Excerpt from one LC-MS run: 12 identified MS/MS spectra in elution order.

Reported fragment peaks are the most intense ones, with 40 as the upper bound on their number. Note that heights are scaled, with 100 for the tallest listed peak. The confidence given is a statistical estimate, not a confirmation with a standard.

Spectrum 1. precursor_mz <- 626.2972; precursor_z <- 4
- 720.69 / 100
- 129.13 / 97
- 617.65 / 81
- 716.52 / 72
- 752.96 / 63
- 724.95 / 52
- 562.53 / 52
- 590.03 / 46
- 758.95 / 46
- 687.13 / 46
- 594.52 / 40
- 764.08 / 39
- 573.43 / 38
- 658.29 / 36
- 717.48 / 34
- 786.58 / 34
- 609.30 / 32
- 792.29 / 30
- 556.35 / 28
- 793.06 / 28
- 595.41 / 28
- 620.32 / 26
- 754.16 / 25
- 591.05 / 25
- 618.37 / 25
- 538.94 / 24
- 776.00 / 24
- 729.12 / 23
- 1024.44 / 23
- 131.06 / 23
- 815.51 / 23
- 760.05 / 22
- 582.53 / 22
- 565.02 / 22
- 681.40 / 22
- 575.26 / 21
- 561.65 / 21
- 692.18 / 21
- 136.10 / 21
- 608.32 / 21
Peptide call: GATNTSNGDTKENEMHVGSLLNGR (90%)
Peaks accounted for:
- 720.69 / 100 y20+++
- 129.13 / 97 b2
- 617.65 / 81 ?
- 716.52 / 72 y7
- 752.96 / 63 ?
- 724.95 / 52 ?
- 562.53 / 52 y15+++
- 590.03 / 46 ?
- 758.95 / 46 ?
- 687.13 / 46 ?
- 594.52 / 40 ?
- 764.08 / 39 ?
- 573.43 / 38 ?
- 658.29 / 36 ?
- 717.48 / 34 y7 isotope
- 786.58 / 34 ?
- 609.30 / 32 ?
- 792.29 / 30 y14++ or y22+++
- 556.35 / 28 ?
- 793.06 / 28 ?
- 595.41 / 28 ?
- 620.32 / 26 ?
- 754.16 / 25 ?
- 591.05 / 25 ?
- 618.37 / 25 a7
- 538.94 / 24 ?
- 776.00 / 24 b15++
- 729.12 / 23 ?
- 1024.44 / 23 ?
- 131.06 / 23 ?
- 815.51 / 23 y8
- 760.05 / 22 ?
- 582.53 / 22 ?
- 565.02 / 22 ?
- 681.40 / 22 ?
- 575.26 / 21 ?
- 561.65 / 21 ?
- 692.18 / 21 ?
- 136.10 / 21 ?
- 608.32 / 21 ?

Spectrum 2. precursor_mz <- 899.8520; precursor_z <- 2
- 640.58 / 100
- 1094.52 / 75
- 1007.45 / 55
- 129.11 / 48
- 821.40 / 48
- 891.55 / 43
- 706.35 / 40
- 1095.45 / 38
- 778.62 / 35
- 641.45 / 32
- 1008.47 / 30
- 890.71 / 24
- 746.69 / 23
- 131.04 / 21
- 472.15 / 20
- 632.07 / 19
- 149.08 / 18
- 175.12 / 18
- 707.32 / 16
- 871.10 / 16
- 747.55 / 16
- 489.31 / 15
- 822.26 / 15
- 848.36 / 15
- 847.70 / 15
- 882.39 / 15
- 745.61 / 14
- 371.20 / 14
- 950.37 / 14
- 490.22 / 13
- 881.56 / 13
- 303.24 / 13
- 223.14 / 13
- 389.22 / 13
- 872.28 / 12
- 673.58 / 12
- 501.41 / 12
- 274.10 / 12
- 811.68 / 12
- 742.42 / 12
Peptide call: DGTDTSQSGEDGGCWQR (90%)
Peaks accounted for:
- 640.58 / 100 ?
- 1094.52 / 75 y10
- 1007.45 / 55 y9
- 129.11 / 48 ?
- 821.40 / 48 y7
- 891.55 / 43 ?
- 706.35 / 40 y6
- 1095.45 / 38 y10 isotope
- 778.62 / 35 ?
- 641.45 / 32 ?
- 1008.47 / 30 y9 isotope
- 890.71 / 24 precursor-H2O++
- 746.69 / 23 ?
- 131.04 / 21 ?
- 472.15 / 20 b5-H2O
- 632.07 / 19 ?
- 149.08 / 18 ?
- 175.12 / 18 y1
- 707.32 / 16 y6 isotope
- 871.10 / 16 ?
- 747.55 / 16 ?
- 489.31 / 15 y3
- 822.26 / 15 y7 isotope
- 848.36 / 15 ?
- 847.70 / 15 ?
- 882.39 / 15 ?
- 745.61 / 14 ?
- 371.20 / 14 b4-H2O
- 950.37 / 14 y8
- 490.22 / 13 b5
- 881.56 / 13 ?
- 303.24 / 13 y2
- 223.14 / 13 ?
- 389.22 / 13 b4
- 872.28 / 12 ?
- 673.58 / 12 ?
- 501.41 / 12 ?
- 274.10 / 12 b3
- 811.68 / 12 ?
- 742.42 / 12 ?

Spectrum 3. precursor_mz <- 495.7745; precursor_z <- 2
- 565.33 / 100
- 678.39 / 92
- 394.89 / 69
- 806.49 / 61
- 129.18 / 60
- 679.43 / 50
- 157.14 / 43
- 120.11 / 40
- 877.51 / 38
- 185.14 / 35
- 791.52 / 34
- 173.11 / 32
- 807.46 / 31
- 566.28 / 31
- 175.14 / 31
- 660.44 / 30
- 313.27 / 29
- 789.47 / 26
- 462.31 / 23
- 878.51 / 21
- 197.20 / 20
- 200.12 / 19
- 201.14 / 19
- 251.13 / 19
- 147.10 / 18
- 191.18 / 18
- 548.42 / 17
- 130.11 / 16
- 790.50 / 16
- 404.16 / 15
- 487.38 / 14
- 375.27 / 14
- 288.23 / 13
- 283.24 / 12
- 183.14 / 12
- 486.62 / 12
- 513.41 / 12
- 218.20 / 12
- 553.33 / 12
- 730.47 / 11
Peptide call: LAQICSSIR (90%)
Peaks accounted for:
- 565.33 / 100 y5
- 678.39 / 92 y6
- 394.89 / 69 ?
- 806.49 / 61 y7
- 129.18 / 60 ?
- 679.43 / 50 y6 isotope
- 157.14 / 43 a2
- 120.11 / 40 ?
- 877.51 / 38 y8
- 185.14 / 35 b2
- 791.52 / 34 ?
- 173.11 / 32 ?
- 807.46 / 31 y7 isotope
- 566.28 / 31 y5 isotope
- 175.14 / 31 y1
- 660.44 / 30 ?
- 313.27 / 29 b3
- 789.47 / 26 y7-NH3
- 462.31 / 23 y4
- 878.51 / 21 y8 isotope
- 197.20 / 20 ?
- 200.12 / 19 ?
- 201.14 / 19 ?
- 251.13 / 19 ?
- 147.10 / 18 ?
- 191.18 / 18 ?
- 548.42 / 17 ?
- 130.11 / 16 ?
- 790.50 / 16 y7-NH3 isotope
- 404.16 / 15 ?
- 487.38 / 14 ?
- 375.27 / 14 y3
- 288.23 / 13 y2
- 283.24 / 12 y5++
- 183.14 / 12 ?
- 486.62 / 12 precursor-H2O++
- 513.41 / 12 ?
- 218.20 / 12 ?
- 553.33 / 12 ?
- 730.47 / 11 ?

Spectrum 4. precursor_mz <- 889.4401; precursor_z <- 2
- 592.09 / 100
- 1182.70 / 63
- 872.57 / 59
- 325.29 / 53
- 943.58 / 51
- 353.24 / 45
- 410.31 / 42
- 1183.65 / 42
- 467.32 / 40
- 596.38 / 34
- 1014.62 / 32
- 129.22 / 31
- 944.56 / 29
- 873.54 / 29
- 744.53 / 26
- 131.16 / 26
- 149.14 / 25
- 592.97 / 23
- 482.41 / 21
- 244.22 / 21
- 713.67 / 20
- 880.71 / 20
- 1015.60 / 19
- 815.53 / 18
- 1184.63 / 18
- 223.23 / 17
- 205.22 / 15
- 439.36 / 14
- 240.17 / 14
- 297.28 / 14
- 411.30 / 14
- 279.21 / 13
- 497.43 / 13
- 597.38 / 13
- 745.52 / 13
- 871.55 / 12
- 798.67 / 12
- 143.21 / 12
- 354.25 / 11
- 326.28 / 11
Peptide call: [-17.0265]-QAGIGGEPAAAGAGCSPRPK (90%)
Peaks accounted for:
- 592.09 / 100 y13++
- 1182.70 / 63 y13
- 872.57 / 59 y9
- 325.29 / 53 a4
- 943.58 / 51 y10
- 353.24 / 45 b4
- 410.31 / 42 b5
- 1183.65 / 42 y13 isotope
- 467.32 / 40 b6
- 596.38 / 34 b7
- 1014.62 / 32 y11
- 129.22 / 31 y1-H2O
- 944.56 / 29 y10 isotope
- 873.54 / 29 y9 isotope
- 744.53 / 26 y7
- 131.16 / 26 ?
- 149.14 / 25 ?
- 592.97 / 23 ?
- 482.41 / 21 ?
- 244.22 / 21 y2
- 713.67 / 20 y16++
- 880.71 / 20 precursor-H2O++
- 1015.60 / 19 y11 isotope
- 815.53 / 18 y8
- 1184.63 / 18 ?
- 223.23 / 17 b3-NH3
- 205.22 / 15 ?
- 439.36 / 14 a6
- 240.17 / 14 b3
- 297.28 / 14 ?
- 411.30 / 14 b5 isotope
- 279.21 / 13 ?
- 497.43 / 13 y4
- 597.38 / 13 b7 isotope
- 745.52 / 13 y7 isotope
- 871.55 / 12 ?
- 798.67 / 12 y18++
- 143.21 / 12 ?
- 354.25 / 11 b4 isotope
- 326.28 / 11 ?

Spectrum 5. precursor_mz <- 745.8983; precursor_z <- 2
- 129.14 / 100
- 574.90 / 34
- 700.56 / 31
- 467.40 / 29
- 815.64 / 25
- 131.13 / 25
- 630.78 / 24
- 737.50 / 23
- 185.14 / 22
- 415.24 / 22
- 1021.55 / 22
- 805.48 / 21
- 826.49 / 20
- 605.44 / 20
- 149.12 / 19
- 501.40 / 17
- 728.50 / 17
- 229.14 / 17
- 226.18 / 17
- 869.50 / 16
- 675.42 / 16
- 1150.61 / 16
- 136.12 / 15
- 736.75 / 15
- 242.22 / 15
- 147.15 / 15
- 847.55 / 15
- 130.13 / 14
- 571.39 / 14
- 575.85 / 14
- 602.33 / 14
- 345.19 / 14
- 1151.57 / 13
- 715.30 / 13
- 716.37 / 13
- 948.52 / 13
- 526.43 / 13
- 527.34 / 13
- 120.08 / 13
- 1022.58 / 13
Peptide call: KLVETDFSTPTPR (90%)
Peaks accounted for:
- 129.14 / 100 ?
- 574.90 / 34 ?
- 700.56 / 31 ?
- 467.40 / 29 ?
- 815.64 / 25 ?
- 131.13 / 25 ?
- 630.78 / 24 ?
- 737.50 / 23 ?
- 185.14 / 22 ?
- 415.24 / 22 ?
- 1021.55 / 22 y9 or b9
- 805.48 / 21 y7
- 826.49 / 20 ?
- 605.44 / 20 ?
- 149.12 / 19 ?
- 501.40 / 17 ?
- 728.50 / 17 ?
- 229.14 / 17 ?
- 226.18 / 17 ?
- 869.50 / 16 ?
- 675.42 / 16 ?
- 1150.61 / 16 y10
- 136.12 / 15 ?
- 736.75 / 15 precursor-H2O++
- 242.22 / 15 b2
- 147.15 / 15 ?
- 847.55 / 15 ?
- 130.13 / 14 ?
- 571.39 / 14 y5 or b5
- 575.85 / 14 ?
- 602.33 / 14 ?
- 345.19 / 14 ?
- 1151.57 / 13 y10 isotope
- 715.30 / 13 ?
- 716.37 / 13 ?
- 948.52 / 13 ?
- 526.43 / 13 ?
- 527.34 / 13 ?
- 120.08 / 13 imm(F)
- 1022.58 / 13 ?

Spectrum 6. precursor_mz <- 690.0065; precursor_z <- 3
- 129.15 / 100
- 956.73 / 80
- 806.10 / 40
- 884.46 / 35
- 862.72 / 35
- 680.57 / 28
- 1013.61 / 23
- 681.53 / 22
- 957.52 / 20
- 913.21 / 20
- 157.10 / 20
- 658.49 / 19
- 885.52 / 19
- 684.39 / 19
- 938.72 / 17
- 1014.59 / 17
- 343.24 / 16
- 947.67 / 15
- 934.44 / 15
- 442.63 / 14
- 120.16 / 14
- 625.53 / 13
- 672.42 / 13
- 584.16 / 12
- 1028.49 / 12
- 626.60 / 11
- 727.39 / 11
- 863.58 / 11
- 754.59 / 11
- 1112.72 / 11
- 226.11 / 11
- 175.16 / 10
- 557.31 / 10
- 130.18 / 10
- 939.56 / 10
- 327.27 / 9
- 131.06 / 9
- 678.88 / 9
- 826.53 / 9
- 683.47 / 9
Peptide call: GVSTLCEEHVEPETTLPAR (90%)
Peaks accounted for:
- 129.15 / 100 a2
- 956.73 / 80 y17++
- 806.10 / 40 y14++
- 884.46 / 35 y8
- 862.72 / 35 y15++
- 680.57 / 28 ?
- 1013.61 / 23 y9
- 681.53 / 22 ?
- 957.52 / 20 ?
- 913.21 / 20 y16++
- 157.10 / 20 b2
- 658.49 / 19 y6
- 885.52 / 19 y8 isotope
- 684.39 / 19 precursor-H2O+++
- 938.72 / 17 b18-H2O++
- 1014.59 / 17 y9 isotope
- 343.24 / 16 y3
- 947.67 / 15 b18++ or y17-H2O++
- 934.44 / 15 ?
- 442.63 / 14 ?
- 120.16 / 14 ?
- 625.53 / 13 y11++
- 672.42 / 13 b7-H2O
- 584.16 / 12 ?
- 1028.49 / 12 ?
- 626.60 / 11 ?
- 727.39 / 11 ?
- 863.58 / 11 ?
- 754.59 / 11 y13++
- 1112.72 / 11 y10
- 226.11 / 11 b3-H2O
- 175.16 / 10 y1
- 557.31 / 10 y5
- 130.18 / 10 ?
- 939.56 / 10 ?
- 327.27 / 9 b4-H2O
- 131.06 / 9 ?
- 678.88 / 9 ?
- 826.53 / 9 ?
- 683.47 / 9 ?

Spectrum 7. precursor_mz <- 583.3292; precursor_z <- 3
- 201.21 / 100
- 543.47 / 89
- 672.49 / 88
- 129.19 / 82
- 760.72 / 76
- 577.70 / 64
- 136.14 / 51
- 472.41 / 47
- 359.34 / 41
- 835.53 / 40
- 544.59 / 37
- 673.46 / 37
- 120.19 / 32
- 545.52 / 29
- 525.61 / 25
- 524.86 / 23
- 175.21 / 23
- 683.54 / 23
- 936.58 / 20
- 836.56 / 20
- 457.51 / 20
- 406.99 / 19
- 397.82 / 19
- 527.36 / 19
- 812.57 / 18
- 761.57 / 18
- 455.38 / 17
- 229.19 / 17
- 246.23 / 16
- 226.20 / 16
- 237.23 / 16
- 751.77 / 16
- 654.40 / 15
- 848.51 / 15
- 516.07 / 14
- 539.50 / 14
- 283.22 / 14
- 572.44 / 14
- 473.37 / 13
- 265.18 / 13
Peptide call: DIGRLKETYEALLAR (99%)
Peaks accounted for:
- 201.21 / 100 a2
- 543.47 / 89 y5
- 672.49 / 88 y6
- 129.19 / 82 ?
- 760.72 / 76 y13++
- 577.70 / 64 precursor-H2O+++
- 136.14 / 51 imm(Y)
- 472.41 / 47 y4
- 359.34 / 41 y3
- 835.53 / 40 y7
- 544.59 / 37 y5 isotope
- 673.46 / 37 y6 isotope
- 120.19 / 32 ?
- 545.52 / 29 ?
- 525.61 / 25 ?
- 524.86 / 23 ?
- 175.21 / 23 y1
- 683.54 / 23 b6
- 936.58 / 20 y8
- 836.56 / 20 y7 isotope
- 457.51 / 20 b8++
- 406.99 / 19 b7++
- 397.82 / 19 b7-H2O++
- 527.36 / 19 ?
- 812.57 / 18 b7
- 761.57 / 18 ?
- 455.38 / 17 y4-NH3
- 229.19 / 17 b2
- 246.23 / 16 y2
- 226.20 / 16 ?
- 237.23 / 16 ?
- 751.77 / 16 ?
- 654.40 / 15 ?
- 848.51 / 15 ?
- 516.07 / 14 ?
- 539.50 / 14 ?
- 283.22 / 14 ?
- 572.44 / 14 ?
- 473.37 / 13 y4 isotope
- 265.18 / 13 ?

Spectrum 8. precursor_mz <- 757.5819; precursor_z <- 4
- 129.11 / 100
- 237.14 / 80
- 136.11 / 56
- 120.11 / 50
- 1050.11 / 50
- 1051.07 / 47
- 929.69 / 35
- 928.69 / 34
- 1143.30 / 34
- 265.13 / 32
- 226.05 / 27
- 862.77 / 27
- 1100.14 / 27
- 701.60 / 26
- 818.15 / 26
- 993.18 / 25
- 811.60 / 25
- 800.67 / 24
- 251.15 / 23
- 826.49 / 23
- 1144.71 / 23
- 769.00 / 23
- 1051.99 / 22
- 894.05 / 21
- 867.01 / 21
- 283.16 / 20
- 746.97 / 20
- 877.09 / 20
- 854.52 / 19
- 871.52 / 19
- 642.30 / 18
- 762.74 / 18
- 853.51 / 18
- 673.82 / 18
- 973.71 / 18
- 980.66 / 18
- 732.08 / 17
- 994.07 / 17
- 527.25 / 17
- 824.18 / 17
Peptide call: TYADYESVNECMEGVCKMYEEHLKR (90%)
Peaks accounted for:
- 129.11 / 100 ?
- 237.14 / 80 a2
- 136.11 / 56 imm(Y)
- 120.11 / 50 ?
- 1050.11 / 50 y17++
- 1051.07 / 47 ?
- 929.69 / 35 b8
- 928.69 / 34 y15++
- 1143.30 / 34 y19++
- 265.13 / 32 b2
- 226.05 / 27 ?
- 862.77 / 27 ?
- 1100.14 / 27 ?
- 701.60 / 26 ?
- 818.15 / 26 ?
- 993.18 / 25 y16++
- 811.60 / 25 y6
- 800.67 / 24 ?
- 251.15 / 23 ?
- 826.49 / 23 ?
- 1144.71 / 23 ?
- 769.00 / 23 ?
- 1051.99 / 22 ?
- 894.05 / 21 ?
- 867.01 / 21 ?
- 283.16 / 20 ?
- 746.97 / 20 y12++
- 877.09 / 20 y14++
- 854.52 / 19 ?
- 871.52 / 19 b22+++
- 642.30 / 18 ?
- 762.74 / 18 y19+++
- 853.51 / 18 ?
- 673.82 / 18 ?
- 973.71 / 18 ?
- 980.66 / 18 ?
- 732.08 / 17 ?
- 994.07 / 17 ?
- 527.25 / 17 ?
- 824.18 / 17 ?

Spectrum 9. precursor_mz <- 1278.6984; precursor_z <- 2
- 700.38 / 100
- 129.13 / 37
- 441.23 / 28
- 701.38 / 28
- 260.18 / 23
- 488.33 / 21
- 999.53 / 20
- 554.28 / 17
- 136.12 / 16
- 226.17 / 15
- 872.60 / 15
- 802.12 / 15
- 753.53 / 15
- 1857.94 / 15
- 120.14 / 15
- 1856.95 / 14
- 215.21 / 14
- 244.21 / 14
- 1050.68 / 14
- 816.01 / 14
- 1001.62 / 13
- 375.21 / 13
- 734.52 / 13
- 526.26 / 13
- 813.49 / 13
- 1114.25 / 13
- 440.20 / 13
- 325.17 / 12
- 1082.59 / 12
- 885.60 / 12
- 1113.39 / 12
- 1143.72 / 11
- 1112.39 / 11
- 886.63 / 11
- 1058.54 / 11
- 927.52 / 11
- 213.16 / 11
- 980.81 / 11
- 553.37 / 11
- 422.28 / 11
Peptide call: TLVQNNCLTRPNIYLIPDIDLK (90%)
Peaks accounted for:
- 700.38 / 100 y6
- 129.13 / 37 y1-H2O
- 441.23 / 28 ?
- 701.38 / 28 y6 isotope
- 260.18 / 23 y2
- 488.33 / 21 y4
- 999.53 / 20 ?
- 554.28 / 17 ?
- 136.12 / 16 imm(Y)
- 226.17 / 15 ?
- 872.60 / 15 b15++
- 802.12 / 15 ?
- 753.53 / 15 ?
- 1857.94 / 15 b16 isotope
- 120.14 / 15 ?
- 1856.95 / 14 b16
- 215.21 / 14 b2
- 244.21 / 14 ?
- 1050.68 / 14 ?
- 816.01 / 14 b14++
- 1001.62 / 13 ?
- 375.21 / 13 y3
- 734.52 / 13 b13++
- 526.26 / 13 ?
- 813.49 / 13 y7
- 1114.25 / 13 ?
- 440.20 / 13 ?
- 325.17 / 12 ?
- 1082.59 / 12 ?
- 885.60 / 12 ?
- 1113.39 / 12 ?
- 1143.72 / 11 b10
- 1112.39 / 11 ?
- 886.63 / 11 ?
- 1058.54 / 11 y18++
- 927.52 / 11 ?
- 213.16 / 11 ?
- 980.81 / 11 ?
- 553.37 / 11 ?
- 422.28 / 11 ?

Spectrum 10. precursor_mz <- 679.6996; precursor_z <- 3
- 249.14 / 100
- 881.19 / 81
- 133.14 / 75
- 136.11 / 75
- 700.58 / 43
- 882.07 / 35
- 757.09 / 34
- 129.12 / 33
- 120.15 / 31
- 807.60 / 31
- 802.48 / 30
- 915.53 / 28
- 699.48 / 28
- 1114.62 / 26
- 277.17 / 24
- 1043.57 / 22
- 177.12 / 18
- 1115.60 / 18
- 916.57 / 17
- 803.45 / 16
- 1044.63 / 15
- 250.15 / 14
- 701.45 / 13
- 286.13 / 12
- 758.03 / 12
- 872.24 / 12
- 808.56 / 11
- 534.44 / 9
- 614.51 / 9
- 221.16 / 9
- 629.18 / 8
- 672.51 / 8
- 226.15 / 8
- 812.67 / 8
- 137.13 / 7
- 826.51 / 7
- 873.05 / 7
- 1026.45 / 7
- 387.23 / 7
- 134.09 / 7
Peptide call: YIFTLGDIAQLCPARVEK (90%)
Peaks accounted for:
- 249.14 / 100 a2
- 881.19 / 81 y16++
- 133.14 / 75 ?
- 136.11 / 75 imm(Y)
- 700.58 / 43 y13++
- 882.07 / 35 ?
- 757.09 / 34 y14++
- 129.12 / 33 y1-H2O
- 120.15 / 31 imm(F)
- 807.60 / 31 y15++
- 802.48 / 30 y7
- 915.53 / 28 y8
- 699.48 / 28 y6
- 1114.62 / 26 y10
- 277.17 / 24 b2
- 1043.57 / 22 y9
- 177.12 / 18 ?
- 1115.60 / 18 y10 isotope
- 916.57 / 17 y8 isotope
- 803.45 / 16 y7 isotope
- 1044.63 / 15 y9 isotope
- 250.15 / 14 ?
- 701.45 / 13 ?
- 286.13 / 12 ?
- 758.03 / 12 ?
- 872.24 / 12 ?
- 808.56 / 11 ?
- 534.44 / 9 ?
- 614.51 / 9 y11++
- 221.16 / 9 ?
- 629.18 / 8 ?
- 672.51 / 8 ?
- 226.15 / 8 ?
- 812.67 / 8 ?
- 137.13 / 7 ?
- 826.51 / 7 ?
- 873.05 / 7 ?
- 1026.45 / 7 ?
- 387.23 / 7 ?
- 134.09 / 7 ?

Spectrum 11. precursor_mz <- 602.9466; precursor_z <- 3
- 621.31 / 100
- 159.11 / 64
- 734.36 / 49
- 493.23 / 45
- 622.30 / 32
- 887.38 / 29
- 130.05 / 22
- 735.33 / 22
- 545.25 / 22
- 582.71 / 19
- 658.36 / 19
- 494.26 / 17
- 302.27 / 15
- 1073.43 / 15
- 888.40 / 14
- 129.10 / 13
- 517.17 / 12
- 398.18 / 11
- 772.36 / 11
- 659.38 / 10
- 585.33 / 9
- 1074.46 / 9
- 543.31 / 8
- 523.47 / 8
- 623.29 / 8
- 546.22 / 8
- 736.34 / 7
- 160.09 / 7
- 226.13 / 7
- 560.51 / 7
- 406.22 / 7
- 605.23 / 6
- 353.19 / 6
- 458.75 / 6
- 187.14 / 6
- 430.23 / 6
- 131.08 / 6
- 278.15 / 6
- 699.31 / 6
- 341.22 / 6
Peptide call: DPQGFINDWLQSQCR (90%)
Peaks accounted for:
- 621.31 / 100 y5
- 159.11 / 64 imm(W)
- 734.36 / 49 y6
- 493.23 / 45 y4
- 622.30 / 32 y5 isotope
- 887.38 / 29 b8
- 130.05 / 22 ?
- 735.33 / 22 y6 isotope
- 545.25 / 22 b5
- 582.71 / 19 ?
- 658.36 / 19 b6
- 494.26 / 17 y4 isotope
- 302.27 / 15 ?
- 1073.43 / 15 b9
- 888.40 / 14 b8 isotope
- 129.10 / 13 ?
- 517.17 / 12 a5
- 398.18 / 11 b4
- 772.36 / 11 b7
- 659.38 / 10 b6 isotope
- 585.33 / 9 ?
- 1074.46 / 9 b9 isotope
- 543.31 / 8 ?
- 523.47 / 8 ?
- 623.29 / 8 ?
- 546.22 / 8 b5 isotope
- 736.34 / 7 ?
- 160.09 / 7 ?
- 226.13 / 7 ?
- 560.51 / 7 ?
- 406.22 / 7 y3
- 605.23 / 6 ?
- 353.19 / 6 ?
- 458.75 / 6 ?
- 187.14 / 6 ?
- 430.23 / 6 ?
- 131.08 / 6 ?
- 278.15 / 6 y2
- 699.31 / 6 ?
- 341.22 / 6 b3

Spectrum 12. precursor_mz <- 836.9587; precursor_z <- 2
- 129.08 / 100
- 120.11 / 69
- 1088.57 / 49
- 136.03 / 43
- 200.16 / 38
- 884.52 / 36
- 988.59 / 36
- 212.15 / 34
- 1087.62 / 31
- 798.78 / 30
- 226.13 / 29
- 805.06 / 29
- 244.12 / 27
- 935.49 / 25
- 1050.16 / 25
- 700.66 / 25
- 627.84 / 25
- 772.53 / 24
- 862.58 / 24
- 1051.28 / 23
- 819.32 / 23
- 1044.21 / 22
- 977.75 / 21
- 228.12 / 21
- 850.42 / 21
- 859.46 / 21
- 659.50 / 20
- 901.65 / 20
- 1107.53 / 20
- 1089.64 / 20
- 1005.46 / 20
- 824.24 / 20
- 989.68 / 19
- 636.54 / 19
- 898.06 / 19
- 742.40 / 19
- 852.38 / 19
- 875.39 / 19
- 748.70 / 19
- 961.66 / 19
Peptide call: AAIGCGIVESILNWVK (90%)
Peaks accounted for:
- 129.08 / 100 y1-H2O
- 120.11 / 69 ?
- 1088.57 / 49 ?
- 136.03 / 43 ?
- 200.16 / 38 ?
- 884.52 / 36 ?
- 988.59 / 36 y8
- 212.15 / 34 ?
- 1087.62 / 31 y9
- 798.78 / 30 ?
- 226.13 / 29 ?
- 805.06 / 29 ?
- 244.12 / 27 ?
- 935.49 / 25 ?
- 1050.16 / 25 ?
- 700.66 / 25 ?
- 627.84 / 25 ?
- 772.53 / 24 y6
- 862.58 / 24 ?
- 1051.28 / 23 ?
- 819.32 / 23 ?
- 1044.21 / 22 ?
- 977.75 / 21 ?
- 228.12 / 21 a3 or y2-H2O
- 850.42 / 21 ?
- 859.46 / 21 y7
- 659.50 / 20 y5
- 901.65 / 20 b10
- 1107.53 / 20 ?
- 1089.64 / 20 ?
- 1005.46 / 20 ?
- 824.24 / 20 ?
- 989.68 / 19 y8 isotope
- 636.54 / 19 ?
- 898.06 / 19 ?
- 742.40 / 19 ?
- 852.38 / 19 ?
- 875.39 / 19 ?
- 748.70 / 19 ?
- 961.66 / 19 ?

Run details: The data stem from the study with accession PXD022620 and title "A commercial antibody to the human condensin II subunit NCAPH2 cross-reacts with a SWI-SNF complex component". The material is from Homo sapiens. Experimental condition: extract: on-bead tryptic digest of immunoprecipitate; method: Orbitrap Fusion. The protease used was trypsin. Fragmentation technique: HCD. Fragments were measured at unit resolution, so match them within 0.5 m/z.